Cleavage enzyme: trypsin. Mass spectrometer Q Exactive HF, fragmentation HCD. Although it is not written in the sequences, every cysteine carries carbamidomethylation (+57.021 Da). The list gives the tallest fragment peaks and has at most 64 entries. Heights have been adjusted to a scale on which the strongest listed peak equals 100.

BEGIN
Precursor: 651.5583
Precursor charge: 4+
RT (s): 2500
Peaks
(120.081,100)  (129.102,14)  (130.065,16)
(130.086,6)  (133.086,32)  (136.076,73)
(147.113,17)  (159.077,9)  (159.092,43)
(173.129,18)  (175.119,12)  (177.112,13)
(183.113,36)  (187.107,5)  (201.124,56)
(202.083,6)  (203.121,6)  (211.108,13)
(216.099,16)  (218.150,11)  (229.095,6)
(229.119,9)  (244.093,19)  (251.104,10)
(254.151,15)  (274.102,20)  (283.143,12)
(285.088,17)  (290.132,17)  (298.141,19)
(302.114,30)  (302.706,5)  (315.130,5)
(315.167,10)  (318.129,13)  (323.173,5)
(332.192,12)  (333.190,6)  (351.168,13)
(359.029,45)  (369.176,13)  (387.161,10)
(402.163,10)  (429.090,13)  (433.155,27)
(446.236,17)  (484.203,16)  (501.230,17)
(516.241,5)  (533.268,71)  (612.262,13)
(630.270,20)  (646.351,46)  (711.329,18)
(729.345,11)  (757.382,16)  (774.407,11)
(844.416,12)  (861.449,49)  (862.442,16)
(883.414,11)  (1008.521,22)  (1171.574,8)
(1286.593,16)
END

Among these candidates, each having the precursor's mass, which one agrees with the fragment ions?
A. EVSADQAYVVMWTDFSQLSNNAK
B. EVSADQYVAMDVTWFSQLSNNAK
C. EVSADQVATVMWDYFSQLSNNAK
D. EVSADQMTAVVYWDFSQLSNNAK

Candidate C. b and y ions matched in the spectrum: 11 for A, 11 for B, 14 for C and 11 for D.

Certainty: 99%
Peak labels:
- imm. F, 120.081
- y(1)-H2O, 129.102
- y(1)-NH3, 130.086
- imm. Y, 136.076
- y(1), 147.113
- SA internal, 159.077
- imm. W, 159.092
- VS internal, 187.107
- a(2), 201.124
- SN internal, 202.083
- b(2)-H2O, 211.108
- SQ internal, 216.099
- y(2), 218.150
- NN internal, 229.095
- b(2), 229.119
- DQ internal, 244.093
- SAD internal, 274.102
- MW-CO internal, 290.132
- b(3)-H2O, 298.141
- WD internal, 302.114
- ADQ internal, 315.130
- y(3)-NH3, 315.167
- MW internal, 318.129
- y(3), 332.192
- b(4)-H2O, 369.176
- SNNA internal, 387.161
- SADQ internal, 402.163
- MWD internal, 433.155
- y(4), 446.236
- b(5)-H2O, 484.203
- y(5)-NH3, 516.241
- y(5), 533.268
- b(6)-H2O, 612.262
- b(6), 630.270
- y(6), 646.351
- b(7)-H2O, 711.329
- b(7), 729.345
- y(7)-NH3, 757.382
- y(7), 774.407
- y(8)-NH3, 844.416
- y(8), 861.449
- b(9)-H2O, 883.414
- y(9), 1008.521
- y(10), 1171.574
- y(11), 1286.593